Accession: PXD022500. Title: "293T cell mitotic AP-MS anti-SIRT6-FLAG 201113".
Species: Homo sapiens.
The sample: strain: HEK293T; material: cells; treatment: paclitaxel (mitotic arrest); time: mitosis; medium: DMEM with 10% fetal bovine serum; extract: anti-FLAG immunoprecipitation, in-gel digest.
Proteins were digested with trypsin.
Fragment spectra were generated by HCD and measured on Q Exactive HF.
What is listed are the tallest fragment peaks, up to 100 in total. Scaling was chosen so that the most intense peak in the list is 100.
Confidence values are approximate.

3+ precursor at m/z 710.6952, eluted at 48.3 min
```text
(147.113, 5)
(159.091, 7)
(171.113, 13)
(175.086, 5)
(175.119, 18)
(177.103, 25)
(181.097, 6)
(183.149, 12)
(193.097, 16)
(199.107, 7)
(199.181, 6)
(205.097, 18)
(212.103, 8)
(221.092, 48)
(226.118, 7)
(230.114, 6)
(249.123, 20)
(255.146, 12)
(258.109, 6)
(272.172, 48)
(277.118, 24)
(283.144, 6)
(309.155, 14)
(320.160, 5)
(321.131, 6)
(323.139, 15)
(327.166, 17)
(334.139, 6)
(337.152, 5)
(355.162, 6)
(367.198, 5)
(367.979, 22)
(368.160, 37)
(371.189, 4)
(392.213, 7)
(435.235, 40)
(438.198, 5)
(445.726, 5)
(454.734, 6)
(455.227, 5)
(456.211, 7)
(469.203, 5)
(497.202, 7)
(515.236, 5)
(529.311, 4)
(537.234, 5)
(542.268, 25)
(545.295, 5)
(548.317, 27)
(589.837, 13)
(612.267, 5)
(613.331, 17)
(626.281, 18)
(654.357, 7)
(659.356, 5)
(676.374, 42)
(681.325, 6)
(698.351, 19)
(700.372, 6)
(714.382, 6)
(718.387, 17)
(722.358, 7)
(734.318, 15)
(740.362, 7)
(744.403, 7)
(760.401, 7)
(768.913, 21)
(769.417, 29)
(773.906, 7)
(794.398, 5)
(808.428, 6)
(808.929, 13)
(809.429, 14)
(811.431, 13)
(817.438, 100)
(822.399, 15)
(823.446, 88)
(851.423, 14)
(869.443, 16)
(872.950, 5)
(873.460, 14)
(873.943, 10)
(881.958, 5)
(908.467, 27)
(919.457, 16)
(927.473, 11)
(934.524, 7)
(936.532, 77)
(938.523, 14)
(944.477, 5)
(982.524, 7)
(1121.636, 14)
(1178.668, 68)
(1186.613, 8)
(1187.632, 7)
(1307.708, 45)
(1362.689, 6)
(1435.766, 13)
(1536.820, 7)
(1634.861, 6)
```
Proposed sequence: YGFEPTQEGK(cam)LFQLYPR, 0.90
PTMs: carbamidomethylation on K10
Molecular formula: C100H144N24O28
Calculated monoisotopic mass: 2129.0582 Da
Precursor mass error: +2.6 ppm
Matched intensity: 68%
Cleavages seen: 15 of 16
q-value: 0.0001
From protein: Large ribosomal subunit protein mL41 (MRPL41, Q8IXM3)
Species: Homo sapiens
Ions assigned:
y(1) 175.119
y(2) 272.172
y(3) 435.235
y(4) 548.317
y(5) 676.374
y(6) 823.446
y(7) 936.532
y(8) 1121.636
y(9) 1178.668
y(9)^2 589.837
y(10) 1307.708
y(10)^2 654.357
y(11) 1435.766
y(11)^2 718.387
y(12) 1536.820
y(12)^2 768.913
y(13)^2 817.438
y(14)^2 881.958
b(2) 221.092
b(3) 368.160
b(4) 497.202
y(2)-NH3 255.146
y(5)-NH3 659.356
y(12)-NH3^2 760.401
y(13)-H2O^2 808.428
y(13)-NH3^2 808.929
y(14)-H2O^2 872.950
a(2) 193.097
PT-CO internal 171.113
GF-CO internal 177.103
PT-H2O internal 181.097
PT internal 199.107
GF internal 205.097
TQ-H2O internal 212.103
TQ internal 230.114
FE-CO internal 249.123
QE internal 258.109
FE internal 277.118
PTQ-H2O internal 309.155
PTQ internal 327.166
GFE internal 334.139
EPTQ internal 456.211
PTQEGK(cam) internal 698.351
y(12)^2+i 769.417
y(13)-NH3^2+i 809.429